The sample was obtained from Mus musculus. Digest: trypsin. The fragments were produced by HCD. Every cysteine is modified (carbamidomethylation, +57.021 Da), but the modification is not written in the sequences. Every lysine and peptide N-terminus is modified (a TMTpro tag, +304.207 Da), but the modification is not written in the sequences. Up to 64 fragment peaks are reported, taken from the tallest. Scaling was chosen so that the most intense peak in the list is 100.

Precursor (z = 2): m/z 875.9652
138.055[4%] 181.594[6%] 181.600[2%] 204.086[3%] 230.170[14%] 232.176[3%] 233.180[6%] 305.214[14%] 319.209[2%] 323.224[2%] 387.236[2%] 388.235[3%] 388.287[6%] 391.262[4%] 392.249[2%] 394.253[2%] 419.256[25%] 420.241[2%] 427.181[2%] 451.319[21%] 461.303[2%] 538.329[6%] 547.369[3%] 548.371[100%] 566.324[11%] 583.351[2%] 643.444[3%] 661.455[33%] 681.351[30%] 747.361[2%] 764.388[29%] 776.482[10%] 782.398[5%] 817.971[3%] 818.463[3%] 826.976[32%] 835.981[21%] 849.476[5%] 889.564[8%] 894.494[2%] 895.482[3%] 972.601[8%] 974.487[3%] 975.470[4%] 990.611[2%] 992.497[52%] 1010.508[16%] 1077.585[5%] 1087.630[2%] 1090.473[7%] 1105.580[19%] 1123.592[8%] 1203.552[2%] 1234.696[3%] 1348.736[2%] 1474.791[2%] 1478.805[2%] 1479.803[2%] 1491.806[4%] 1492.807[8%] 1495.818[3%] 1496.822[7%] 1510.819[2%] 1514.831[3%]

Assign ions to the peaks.
y1 = 451.319 | y2 = 548.371 | y3 = 661.455 | y4 = 776.482 | y5 = 889.564 | b1 = 419.256 | b2 = 566.324 | b3 = 681.351 | b6 = 1090.473 | b7 = 1203.552 | y3-H2O = 643.444 | y6-H3PO4 = 972.601 | y7-H3PO4 = 1087.630 | y8-H3PO4 = 1234.696 | b4-H3PO4 = 764.388 | b6-H3PO4 = 992.497 | b7-H3PO4 = 1105.580 | a1 = 391.262 | a2 = 538.329 | parent-H3PO4++ = 826.976 | cleaved tag = 305.214

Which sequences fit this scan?
NFDT(+79.97)LDLPK
Estimated confidence: firm, 99%

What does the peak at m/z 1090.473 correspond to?
The peak at m/z 1090.473 comes from b6, that is, the first 6 residues (NFDTLD), charge 1+.

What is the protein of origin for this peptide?
Splicing regulator ARVCF (Arvcf, P98203), residues 640 to 648.

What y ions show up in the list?
y1, y2, y3, y4 and y5.